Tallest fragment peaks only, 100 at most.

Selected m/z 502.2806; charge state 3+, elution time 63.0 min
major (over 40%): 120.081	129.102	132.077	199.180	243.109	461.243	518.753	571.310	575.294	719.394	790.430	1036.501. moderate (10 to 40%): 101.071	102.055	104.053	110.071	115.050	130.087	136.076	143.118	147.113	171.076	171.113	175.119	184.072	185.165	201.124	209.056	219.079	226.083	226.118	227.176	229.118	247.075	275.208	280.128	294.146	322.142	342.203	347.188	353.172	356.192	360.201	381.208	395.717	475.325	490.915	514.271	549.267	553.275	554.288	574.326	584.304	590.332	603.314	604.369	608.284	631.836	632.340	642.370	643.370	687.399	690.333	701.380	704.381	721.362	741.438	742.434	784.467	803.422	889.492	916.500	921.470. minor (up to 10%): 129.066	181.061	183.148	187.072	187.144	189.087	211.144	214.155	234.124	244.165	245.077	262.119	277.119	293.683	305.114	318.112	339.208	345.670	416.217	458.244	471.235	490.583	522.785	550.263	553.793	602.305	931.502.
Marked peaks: 175.119 is y1, 360.201 is y3, 461.243 is y4, 574.326 is y5, 784.467 is y7, 632.340 is y11^2, 129.066 is b2, 608.284 is b6, 721.362 is b7, 931.502 is b9, 522.785 is b10^2, 101.071 is a2, 214.155 is a3, 110.071 is imm H
Candidates, best first:
  GAIDHNIPLITNAR (90%)
Modifications: none
Monoisotopic mass: 1503.8158 Da
Mass error: +2.8 ppm
Cleavages seen: 8 of 13
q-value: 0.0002
Precursor neutral mass: 1503.820 Da
Stretches of unproven order: G1-A2, D4-N6, P8-L9, N12-A13
Apparently also in the isolation window: NQLIDMADESLKK [z=3] - 147.113 is y1, 243.109 is b2, 275.208 is y2, 356.192 is b3, 475.325 is y4, 584.304 is b5, 604.369 is y5, 719.394 is y6, 790.430 is y7, 921.470 is y8, 1036.501 is y9

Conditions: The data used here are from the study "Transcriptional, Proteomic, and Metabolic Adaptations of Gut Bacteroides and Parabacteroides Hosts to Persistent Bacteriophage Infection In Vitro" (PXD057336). Proteins were digested with trypsin. Run on Orbitrap Exploris 480, fragmented with HCD.